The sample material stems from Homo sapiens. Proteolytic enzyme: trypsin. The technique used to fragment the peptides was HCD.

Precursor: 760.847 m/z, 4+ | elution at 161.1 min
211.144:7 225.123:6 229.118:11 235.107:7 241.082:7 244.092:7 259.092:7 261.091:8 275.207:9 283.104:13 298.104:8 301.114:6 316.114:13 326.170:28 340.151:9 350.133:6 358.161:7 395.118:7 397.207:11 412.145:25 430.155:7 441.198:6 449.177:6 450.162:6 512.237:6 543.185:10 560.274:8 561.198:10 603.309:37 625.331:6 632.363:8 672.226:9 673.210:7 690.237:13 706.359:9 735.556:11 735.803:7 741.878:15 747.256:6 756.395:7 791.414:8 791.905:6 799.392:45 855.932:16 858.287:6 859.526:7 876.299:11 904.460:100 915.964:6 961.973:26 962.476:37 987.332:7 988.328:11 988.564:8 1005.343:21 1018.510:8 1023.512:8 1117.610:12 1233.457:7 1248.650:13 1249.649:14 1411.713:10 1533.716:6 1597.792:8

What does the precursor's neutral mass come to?
In daltons, 3039.359, from (m/z − 1.00728) × 4.

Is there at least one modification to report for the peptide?
None to report.

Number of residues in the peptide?
Number of residues: 26.

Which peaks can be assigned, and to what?
275.207 y2+, 632.363 y5+, 859.526 y7+, 988.564 y8+, 1117.610 y9+, 1248.650 y10+, 1411.713 y11+, 706.359 y11++, 741.878 y12++, 799.392 y13++, 855.932 y14++, 904.460 y15++, 603.309 y15+++, 961.973 y16++, 1018.510 y17++, 301.114 b3+, 430.155 b4+, 561.198 b5+, 690.237 b6+, 747.256 b7+, 876.299 b8+, 1005.343 b9+, 1233.457 b11+, 283.104 b3-H2O+, 412.145 b4-H2O+, 543.185 b5-H2O+, 672.226 b6-H2O+, 673.210 b6-NH3+, 858.287 b8-H2O+, 987.332 b9-H2O+, 988.328 b9-NH3+, 211.144 int(PL), 229.118 int(LD), 235.107 int(AY), 241.082 int(EE-H2O), 244.092 int(NE), 259.092 int(EE), 261.091 int(EM), 298.104 int(EGE-H2O), 316.114 int(EGE), 326.170 int(LDP), 340.151 int(ELD-H2O), 350.133 int(DAY), 358.161 int(ELD), 397.207 int(PLDA), 441.198 int(DPLD), 560.274 int(PLDAY), 962.476 y16++ 13C, 1249.649 y10+ 13C

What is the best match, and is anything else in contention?
EGNEMEGEELDPLDAYMEEVKEEVKK
ID confidence: near certain